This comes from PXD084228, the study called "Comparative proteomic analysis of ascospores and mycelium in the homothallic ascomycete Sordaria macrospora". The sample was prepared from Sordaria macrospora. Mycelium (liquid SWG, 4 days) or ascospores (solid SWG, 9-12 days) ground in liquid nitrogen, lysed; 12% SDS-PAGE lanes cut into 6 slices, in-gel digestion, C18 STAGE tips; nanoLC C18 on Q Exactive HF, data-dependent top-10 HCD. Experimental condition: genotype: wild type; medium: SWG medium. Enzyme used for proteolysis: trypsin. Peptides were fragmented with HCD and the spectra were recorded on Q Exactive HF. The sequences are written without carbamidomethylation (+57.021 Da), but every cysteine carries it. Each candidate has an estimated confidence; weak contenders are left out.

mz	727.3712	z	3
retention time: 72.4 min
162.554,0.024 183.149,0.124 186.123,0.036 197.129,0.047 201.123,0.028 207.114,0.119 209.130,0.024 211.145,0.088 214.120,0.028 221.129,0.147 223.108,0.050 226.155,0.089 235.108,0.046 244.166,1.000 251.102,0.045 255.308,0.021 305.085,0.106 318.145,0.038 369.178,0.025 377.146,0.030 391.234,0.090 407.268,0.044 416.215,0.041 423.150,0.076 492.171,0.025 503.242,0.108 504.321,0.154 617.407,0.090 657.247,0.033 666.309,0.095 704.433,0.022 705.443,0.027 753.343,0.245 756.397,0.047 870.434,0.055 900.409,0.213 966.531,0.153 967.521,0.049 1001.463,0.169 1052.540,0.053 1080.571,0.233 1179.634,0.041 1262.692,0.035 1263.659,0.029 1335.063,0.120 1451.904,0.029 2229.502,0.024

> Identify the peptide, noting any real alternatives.
LPPPVLSFDNVTFSYSGDPK
Certainty: 99%

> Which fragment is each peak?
[(183.149, "a2"), (186.123, "int NV-CO"), (197.129, "int PV"), (201.123, "int LS"), (207.114, "int SF-CO"), (211.145, "b2"), (214.120, "int NV"), (223.108, "int SY-CO"), (226.155, "y2-H2O"), (235.108, "int SF"), (244.166, "y2"), (251.102, "int SY"), (377.146, "int FDN"), (391.234, "int PPPV"), (407.268, "int PPVL"), (416.215, "y4"), (423.150, "int YSGD"), (503.242, "y5"), (504.321, "b5"), (617.407, "b6"), (666.309, "y6"), (704.433, "b7"), (753.343, "y7"), (900.409, "y8"), (966.531, "b9"), (1001.463, "y9"), (1080.571, "b10"), (1179.634, "b11"), (1262.692, "b12-H2O"), (1263.659, "b12-NH3")]